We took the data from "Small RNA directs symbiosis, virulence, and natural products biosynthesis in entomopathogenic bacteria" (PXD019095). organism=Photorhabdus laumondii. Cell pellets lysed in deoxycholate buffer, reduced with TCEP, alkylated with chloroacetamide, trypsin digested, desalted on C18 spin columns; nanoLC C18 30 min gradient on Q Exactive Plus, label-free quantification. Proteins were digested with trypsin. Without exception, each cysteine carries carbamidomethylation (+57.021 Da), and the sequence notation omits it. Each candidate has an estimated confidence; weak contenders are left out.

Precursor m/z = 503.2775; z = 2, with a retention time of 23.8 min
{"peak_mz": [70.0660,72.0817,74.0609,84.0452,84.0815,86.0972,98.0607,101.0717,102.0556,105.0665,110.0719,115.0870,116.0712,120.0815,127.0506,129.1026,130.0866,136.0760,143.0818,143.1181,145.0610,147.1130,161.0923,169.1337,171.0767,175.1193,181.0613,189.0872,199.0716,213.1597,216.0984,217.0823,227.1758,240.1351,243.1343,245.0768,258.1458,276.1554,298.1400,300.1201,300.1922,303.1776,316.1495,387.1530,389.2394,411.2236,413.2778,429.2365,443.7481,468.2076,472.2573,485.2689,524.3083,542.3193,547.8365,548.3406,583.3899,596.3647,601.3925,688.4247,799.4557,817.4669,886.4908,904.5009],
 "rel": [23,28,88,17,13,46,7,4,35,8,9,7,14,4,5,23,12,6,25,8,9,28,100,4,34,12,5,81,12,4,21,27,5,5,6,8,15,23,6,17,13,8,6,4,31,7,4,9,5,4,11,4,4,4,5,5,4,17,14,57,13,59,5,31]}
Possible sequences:
#1 TSESVLLEK (prob. 99%)
Error: +1.4 ppm | Matched intensity: 77% | Protein's organism: Photorhabdus laumondii | Precursor neutral mass: 1004.540 Da | Order not fixed by the main ion series: V5-L6
Marked peaks: 147.1130 [y1]; 276.1554 [y2]; 389.2394 [y3]; 601.3925 [y5]; 688.4247 [y6]; 817.4669 [y7]; 904.5009 [y8]; 189.0872 [b2]; 129.1026 [y1-H2O]; 130.0866 [y1-NH3]; 258.1458 [y2-H2O]; 799.4557 [y7-H2O]; 886.4908 [y8-H2O]; 443.7481 [y8-H2O++]; 171.0767 [b2-H2O]; 300.1201 [b3-H2O]; 387.1530 [b4-H2O]; 74.0609 [a1]; 161.0923 [a2]; 199.0716 [int. SE-H2O]; 213.1597 [int. VL]; 217.0823 [int. SE]; 227.1758 [int. LL]; 243.1343 [int. LE]; 298.1400 [int. ESV-H2O]; 300.1922 [int. SVL]; 316.1495 [int. ESV]; 413.2778 [int. SVLL]; 429.2365 [int. ESVL]; 72.0817 [V immonium]; 84.0452 [E-H2O immonium]; 84.0815 [K-NH3 immonium]; 86.0972 [L/I immonium]; 102.0556 [E immonium]